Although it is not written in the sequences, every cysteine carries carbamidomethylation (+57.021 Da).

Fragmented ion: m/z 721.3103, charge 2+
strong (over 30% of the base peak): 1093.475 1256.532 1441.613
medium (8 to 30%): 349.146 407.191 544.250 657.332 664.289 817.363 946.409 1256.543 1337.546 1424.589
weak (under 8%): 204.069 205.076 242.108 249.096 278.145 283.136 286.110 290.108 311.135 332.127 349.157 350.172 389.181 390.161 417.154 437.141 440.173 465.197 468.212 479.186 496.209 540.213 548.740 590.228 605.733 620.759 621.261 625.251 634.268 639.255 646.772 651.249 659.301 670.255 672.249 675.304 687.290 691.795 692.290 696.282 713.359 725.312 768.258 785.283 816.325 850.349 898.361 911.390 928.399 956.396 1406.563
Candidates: {"NAYFECIHEMK": "confident, 99%"}
Modifications: only the fixed ones
Chemical formula: C63H92N16O19S2
Theoretical neutral mass: 1440.6166 Da
Mass error: -7.3 ppm
Cleavages seen: 8 of 10
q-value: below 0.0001
Observed mass: 1440.606 Da
Order not fixed by the main ion series: E9-K11
Ions assigned: 1441.613: precursor, 1093.475: y8, 544.250: y4, 349.146: b3, 946.409: y7, 817.363: y6, 1256.543: y9, 664.289: y10(2+), 657.332: y5, 407.191: y3, 496.209: b4, 389.181: y3-H2O, 625.251: b5, 785.283: b6, 639.255: b10-H2O(2+), 898.361: b7, 437.141: int. FEC, 768.258: b6-NH3, 332.127: b3-NH3, 479.186: b4-NH3, 465.197: y7-NH3(2+), 928.399: y7-H2O, 311.135: int. YF, 390.161: y3-NH3

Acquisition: Digestion: trypsin.